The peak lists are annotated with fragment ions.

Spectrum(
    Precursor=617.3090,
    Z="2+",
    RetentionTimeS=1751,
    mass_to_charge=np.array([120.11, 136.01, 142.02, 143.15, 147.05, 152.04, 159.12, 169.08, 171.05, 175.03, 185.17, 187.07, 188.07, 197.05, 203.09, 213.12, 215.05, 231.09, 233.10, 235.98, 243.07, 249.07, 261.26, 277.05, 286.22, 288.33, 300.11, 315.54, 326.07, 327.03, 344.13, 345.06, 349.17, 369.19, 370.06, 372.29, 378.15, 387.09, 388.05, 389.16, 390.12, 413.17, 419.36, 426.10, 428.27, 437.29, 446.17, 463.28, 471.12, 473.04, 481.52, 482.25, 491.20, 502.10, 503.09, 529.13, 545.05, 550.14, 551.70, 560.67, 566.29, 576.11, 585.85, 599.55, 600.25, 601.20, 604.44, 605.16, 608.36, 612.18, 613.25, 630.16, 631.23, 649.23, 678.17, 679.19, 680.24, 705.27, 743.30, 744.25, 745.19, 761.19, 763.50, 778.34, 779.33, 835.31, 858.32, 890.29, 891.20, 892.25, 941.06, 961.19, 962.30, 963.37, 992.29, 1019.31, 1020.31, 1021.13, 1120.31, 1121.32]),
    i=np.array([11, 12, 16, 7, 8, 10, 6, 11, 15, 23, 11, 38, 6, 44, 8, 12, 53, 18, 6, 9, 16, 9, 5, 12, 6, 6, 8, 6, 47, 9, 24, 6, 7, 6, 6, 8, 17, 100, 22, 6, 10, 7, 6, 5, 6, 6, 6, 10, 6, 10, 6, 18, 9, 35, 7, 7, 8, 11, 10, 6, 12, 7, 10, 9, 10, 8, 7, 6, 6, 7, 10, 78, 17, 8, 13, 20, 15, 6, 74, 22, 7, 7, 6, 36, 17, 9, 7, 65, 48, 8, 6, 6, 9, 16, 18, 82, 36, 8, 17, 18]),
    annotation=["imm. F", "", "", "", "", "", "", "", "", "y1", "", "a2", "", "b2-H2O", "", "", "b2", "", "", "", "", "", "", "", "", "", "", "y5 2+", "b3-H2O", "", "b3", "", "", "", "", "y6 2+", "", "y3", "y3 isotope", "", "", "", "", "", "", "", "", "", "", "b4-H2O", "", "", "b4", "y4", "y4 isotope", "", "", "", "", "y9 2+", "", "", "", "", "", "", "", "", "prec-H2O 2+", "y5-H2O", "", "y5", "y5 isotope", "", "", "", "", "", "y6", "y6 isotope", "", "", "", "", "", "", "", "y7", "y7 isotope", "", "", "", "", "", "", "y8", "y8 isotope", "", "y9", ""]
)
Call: LTEFLQDPDR
Confidence: 99%
Chemical formula: C54H84N14O19
Mass error: -0.2 ppm
Bonds covered: 8 of 9
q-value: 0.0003
Organism: Homo sapiens

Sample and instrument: The sample under study is from Homo sapiens. Sample conditions: material: frozen kidney biopsy tissue; extract: IgG co-immunoprecipitation (protein G beads). Protein digestion was performed with trypsin. MS/MS on Orbitrap Fusion Lumos, fragmentation by HCD. Fragments were measured at unit resolution, so match them within 0.5 m/z.